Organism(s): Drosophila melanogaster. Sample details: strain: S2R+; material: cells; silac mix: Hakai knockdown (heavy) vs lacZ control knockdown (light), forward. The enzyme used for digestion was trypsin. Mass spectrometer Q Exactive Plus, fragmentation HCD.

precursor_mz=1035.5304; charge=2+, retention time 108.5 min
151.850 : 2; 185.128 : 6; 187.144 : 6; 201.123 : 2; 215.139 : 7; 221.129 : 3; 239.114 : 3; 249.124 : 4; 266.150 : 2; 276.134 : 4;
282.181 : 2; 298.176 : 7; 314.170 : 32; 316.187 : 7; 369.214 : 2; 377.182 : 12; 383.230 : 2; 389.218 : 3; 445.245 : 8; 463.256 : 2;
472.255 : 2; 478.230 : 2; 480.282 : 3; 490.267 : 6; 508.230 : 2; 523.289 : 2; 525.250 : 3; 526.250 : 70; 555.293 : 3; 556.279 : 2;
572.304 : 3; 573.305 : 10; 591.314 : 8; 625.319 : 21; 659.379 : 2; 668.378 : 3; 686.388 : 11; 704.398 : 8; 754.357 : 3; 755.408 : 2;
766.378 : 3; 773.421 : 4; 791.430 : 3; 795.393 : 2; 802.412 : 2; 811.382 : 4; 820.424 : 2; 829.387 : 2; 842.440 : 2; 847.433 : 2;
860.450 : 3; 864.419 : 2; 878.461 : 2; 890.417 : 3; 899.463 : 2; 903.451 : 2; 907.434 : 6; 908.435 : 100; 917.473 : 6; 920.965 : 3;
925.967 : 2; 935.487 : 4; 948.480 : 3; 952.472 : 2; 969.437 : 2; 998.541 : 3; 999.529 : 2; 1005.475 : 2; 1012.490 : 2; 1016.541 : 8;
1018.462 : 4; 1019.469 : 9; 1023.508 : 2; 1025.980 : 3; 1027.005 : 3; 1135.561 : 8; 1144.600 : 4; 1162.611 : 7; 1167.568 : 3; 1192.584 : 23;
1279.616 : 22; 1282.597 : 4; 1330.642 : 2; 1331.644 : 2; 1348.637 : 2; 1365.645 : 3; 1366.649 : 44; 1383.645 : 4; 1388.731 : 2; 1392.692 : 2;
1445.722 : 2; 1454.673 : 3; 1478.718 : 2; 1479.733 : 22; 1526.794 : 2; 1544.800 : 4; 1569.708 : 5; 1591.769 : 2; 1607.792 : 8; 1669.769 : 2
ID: TITFQLSSGVQPGEVPDER[+10.0083] (confidence 99%)
Calculated mass: 2069.0305 Da
Mass error: +7.6 ppm
Bonds covered: 15 of 18
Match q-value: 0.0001
Precursor neutral mass: 2069.046 Da
Order taken from the database: T1-I2, V10-Q11, P16-D17
Matched peaks: 185.128 [y(1)]; 187.144 [a(2)]; 201.123 [int LS]; 215.139 [b(2)]; 221.129 [int TF-CO]; 249.124 [int TF]; 276.134 [int FQ]; 298.176 [b(3)-H2O]; 314.170 [y(2)]; 316.187 [b(3)]; 377.182 [int TFQ]; 389.218 [int FQL]; 445.245 [b(4)-H2O]; 463.256 [b(4)]; 490.267 [int ITFQ]; 526.250 [y(4)]; 573.305 [b(5)-H2O]; 591.314 [b(5)]; 625.319 [y(5)]; 686.388 [b(6)-H2O]; 704.398 [b(6)]; 754.357 [y(6)]; 773.421 [b(7)-H2O]; 791.430 [b(7)]; 795.393 [y(15)-H2O++]; 811.382 [y(7)]; 860.450 [b(8)-H2O]; 878.461 [b(8)]; 890.417 [y(8)-H2O]; 908.435 [y(8)]; 917.473 [b(9)-H2O]; 935.487 [b(9)]; 1016.541 [b(10)-H2O]; 1019.469 [y(9)-NH3]; 1027.005 [p-NH3++]; 1135.561 [y(10)]; 1144.600 [b(11)-H2O]; 1162.611 [b(11)]; 1192.584 [y(11)]; 1279.616 [y(12)]; 1348.637 [y(13)-H2O]; 1366.649 [y(13)]; 1445.722 [b(14)]; 1479.733 [y(14)]; 1526.794 [b(15)-H2O]; 1544.800 [b(15)]; 1607.792 [y(15)]